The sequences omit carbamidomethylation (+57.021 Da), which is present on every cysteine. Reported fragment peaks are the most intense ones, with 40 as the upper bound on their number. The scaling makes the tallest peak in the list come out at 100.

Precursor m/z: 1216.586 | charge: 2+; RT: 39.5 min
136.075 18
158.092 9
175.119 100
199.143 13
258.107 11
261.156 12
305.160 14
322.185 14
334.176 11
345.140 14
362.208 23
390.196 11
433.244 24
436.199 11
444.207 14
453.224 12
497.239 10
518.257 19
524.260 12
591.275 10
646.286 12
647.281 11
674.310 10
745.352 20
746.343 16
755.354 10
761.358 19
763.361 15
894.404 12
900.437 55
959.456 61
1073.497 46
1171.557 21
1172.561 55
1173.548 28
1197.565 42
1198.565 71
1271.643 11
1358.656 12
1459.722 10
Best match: VVYAYTEM[Oxidation]TSVVNPTGWQENK, strong
Modifications: oxidation on M8; Molecular formula: C108H162N26O36S; Share of listed intensity explained: 39%; Bonds covered: 13 of 20; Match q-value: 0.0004; Precursor neutral mass: 2431.157 Da
Fragment assignments: y2 at 261.156, y3 at 390.196, y4 at 518.257, y6 at 761.358, y8 at 959.456, y9 at 1073.497, y10 at 1172.561, y11 at 1271.643, y12 at 1358.656, y13 at 1459.722, b2 at 199.143, b3 at 362.208, b4 at 433.244, int VYA at 334.176, int VYAY at 497.239, imm(Y) at 136.075

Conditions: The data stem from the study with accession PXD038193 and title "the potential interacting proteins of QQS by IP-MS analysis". The sample derives from Arabidopsis thaliana. Conditions of this sample: material: anthers; time: flower stage 12-15; genotype: wild type; extract: anti-FLAG immunoprecipitation. Protein digestion was performed with trypsin. Measured on LTQ (HCD).